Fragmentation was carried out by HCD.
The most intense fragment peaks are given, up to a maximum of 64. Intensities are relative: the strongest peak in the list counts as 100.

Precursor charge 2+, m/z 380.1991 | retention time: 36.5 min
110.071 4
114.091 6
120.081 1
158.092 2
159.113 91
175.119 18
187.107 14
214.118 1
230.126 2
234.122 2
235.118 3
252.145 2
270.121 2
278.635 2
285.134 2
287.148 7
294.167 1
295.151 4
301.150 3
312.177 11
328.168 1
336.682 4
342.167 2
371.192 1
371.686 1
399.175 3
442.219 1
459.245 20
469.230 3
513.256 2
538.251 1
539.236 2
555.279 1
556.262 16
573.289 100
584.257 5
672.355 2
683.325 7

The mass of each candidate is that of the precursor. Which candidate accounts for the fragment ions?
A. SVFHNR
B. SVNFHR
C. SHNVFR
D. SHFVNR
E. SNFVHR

The peptide is SVNFHR (B). For the b and y ions, the match counts are 6 for A, 9 for B, 3 for C, 3 for D and 4 for E.

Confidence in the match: 99%
Explained peaks: y(1) (175.119), y(2) (312.177), y(3) (459.245), y(4) (573.289), y(4) 2+ (287.148), y(5) (672.355), y(5) 2+ (336.682), b(2) (187.107), b(3) (301.150), y(1)-NH3 (158.092), y(2)-H2O (294.167), y(2)-NH3 (295.151), y(3)-NH3 (442.219), y(4)-H2O (555.279), y(4)-NH3 (556.262), y(4)-NH3 2+ (278.635), y(5)-NH3 2+ (328.168), a(2) (159.113), prec-H2O 2+ (371.192), prec-NH3 2+ (371.686), internal VN (214.118), internal FH (285.134), internal NFH (399.175), Imm-H (110.071), Imm-F (120.081)